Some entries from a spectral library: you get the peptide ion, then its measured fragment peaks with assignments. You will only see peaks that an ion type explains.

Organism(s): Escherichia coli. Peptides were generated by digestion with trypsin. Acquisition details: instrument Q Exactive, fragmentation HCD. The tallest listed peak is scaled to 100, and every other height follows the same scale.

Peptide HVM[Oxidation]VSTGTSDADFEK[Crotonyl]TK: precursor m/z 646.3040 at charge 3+
110.0716 94 imm H
120.0811 62 imm F
129.1025 100 y1-H2O
130.0864 22 y1-NH3
131.0818 12 int TG-CO
141.0657 12 int TG-H2O
147.1126 41 y1
159.0764 26 int TG
187.0716 17 int DA
203.0668 16 int SD
209.1397 26 a2
237.1348 39 b2
248.1611 27 y2
260.1243 12 int TGT
326.1727 15 int EK[Crotonyl]
327.1599 11 b6-H2O 2+
355.6692 14 b7-H2O 2+
366.1587 12 b3-H2O
384.1693 19 b3
444.2828 56 y3
449.7084 16 b9-H2O 2+
473.2400 13 int FEK[Crotonyl]
483.2380 43 b4
552.2581 14 b5-H2O
570.2718 27 b5
573.3256 51 y4
671.3143 13 b6
710.3246 13 b7-H2O
720.3928 60 y5
728.3333 20 b7
811.3727 15 b8-H2O
835.4202 78 y6
906.4605 31 y7
1021.4798 27 y8
1108.5076 16 y9
P(correct): 99%